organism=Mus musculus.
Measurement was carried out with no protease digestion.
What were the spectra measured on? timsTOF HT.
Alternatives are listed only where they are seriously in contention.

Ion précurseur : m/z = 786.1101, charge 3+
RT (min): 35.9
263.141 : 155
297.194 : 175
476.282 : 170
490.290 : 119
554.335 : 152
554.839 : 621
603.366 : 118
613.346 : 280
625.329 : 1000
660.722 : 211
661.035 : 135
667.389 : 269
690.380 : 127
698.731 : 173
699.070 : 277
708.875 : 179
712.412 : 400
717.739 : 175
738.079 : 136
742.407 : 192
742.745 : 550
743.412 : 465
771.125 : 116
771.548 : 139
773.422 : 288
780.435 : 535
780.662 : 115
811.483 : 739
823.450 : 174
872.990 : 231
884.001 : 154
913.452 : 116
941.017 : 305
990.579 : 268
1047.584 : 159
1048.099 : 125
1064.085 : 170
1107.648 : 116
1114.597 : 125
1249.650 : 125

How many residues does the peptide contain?
Peptide length = 21 residues.

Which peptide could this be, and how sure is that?
KTFVHVVPAKPEGTFKLVDML (confidence 99%)

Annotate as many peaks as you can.
263.141 is y2 +ML | 1249.650 is y11 | 625.329 is y11^2+ | 773.422 is y14^2+ +PAK | 941.017 is y17^2+ +HVV | 1064.085 is y19^2+ +FV | 1114.597 is y20^2+ +T | 743.412 is y20^3+ | 476.282 is b4 | 613.346 is b5 +H | 712.412 is b6 +V | 811.483 is b7 +V | 490.290 is b9^2+ +PA | 1107.648 is b10 +K | 554.335 is b10^2+ | 667.389 is b12^2+ +PE | 884.001 is b16^2+ | 1047.584 is b19^2+ +LVD | 780.435 is parent-17^3+ | 297.194 is internal PAK